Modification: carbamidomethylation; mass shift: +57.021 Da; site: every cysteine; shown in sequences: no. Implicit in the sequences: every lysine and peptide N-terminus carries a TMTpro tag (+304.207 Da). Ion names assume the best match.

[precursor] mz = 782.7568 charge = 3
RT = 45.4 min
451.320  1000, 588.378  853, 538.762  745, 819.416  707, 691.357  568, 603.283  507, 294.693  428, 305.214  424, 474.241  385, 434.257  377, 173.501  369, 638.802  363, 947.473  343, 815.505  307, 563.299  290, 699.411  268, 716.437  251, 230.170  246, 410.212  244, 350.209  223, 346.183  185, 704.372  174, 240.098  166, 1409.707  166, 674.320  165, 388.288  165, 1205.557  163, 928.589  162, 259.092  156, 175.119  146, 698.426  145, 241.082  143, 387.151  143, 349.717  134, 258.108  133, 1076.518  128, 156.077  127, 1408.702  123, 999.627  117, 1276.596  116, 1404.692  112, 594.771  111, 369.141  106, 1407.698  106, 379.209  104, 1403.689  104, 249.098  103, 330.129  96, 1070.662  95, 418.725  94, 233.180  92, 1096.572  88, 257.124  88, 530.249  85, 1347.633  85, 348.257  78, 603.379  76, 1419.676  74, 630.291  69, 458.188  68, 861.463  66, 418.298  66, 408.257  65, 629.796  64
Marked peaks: {"240.098": "int(EQ-H2O)", "241.082": "int(EE-H2O)", "257.124": "int(QQ)", "258.108": "int(EQ)", "259.092": "int(EE)", "294.693": "y2++", "305.214": "tag ion", "330.129": "int(EEA)", "350.209": "y3-NH3++", "369.141": "int(QEE-H2O)", "387.151": "int(QEE)", "408.257": "y4++", "434.257": "b1+", "451.320": "y1+", "458.188": "int(QEEA)", "563.299": "b2+", "588.378": "y2+", "691.357": "b3+", "698.426": "y3-H2O+", "699.411": "y3-NH3+", "716.437": "y3+", "815.505": "y4+", "819.416": "b4+", "928.589": "y5+", "947.473": "b5+", "999.627": "y6+", "1070.662": "y7+", "1076.518": "b6+", "1205.557": "b7+", "1276.596": "b8+", "1347.633": "b9+"}
Possible sequences:
1. EEQQQEEAAALVQHK [0.99]
Modifications: only the fixed ones | Chemical formula: C88[13C]14H166N24[15N]4O34 | Mass error: +0.6 ppm | Matched intensity: 59% | Bonds covered: 14 of 14 | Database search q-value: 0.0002 | Protein match: WD repeat-containing protein 91 (Wdr91, B2RYI0) | Location: 212-226 | Protein's organism: Rattus norvegicus | Measured neutral mass: 2345.249 Da
Further peaks fit a co-eluting peptide: GLQEEPVEGFR (2+, m/z 782.92): y1+ 175.119, y3+ 379.209, b3+ 603.379, y6+ 704.372, b5+ 861.463

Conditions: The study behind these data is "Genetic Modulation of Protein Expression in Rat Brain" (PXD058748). The sample material stems from Rattus norvegicus. Sample details: material: whole brain. Protease used: trypsin. Tandem mass spectra were obtained on Orbitrap Fusion by means of HCD fragmentation.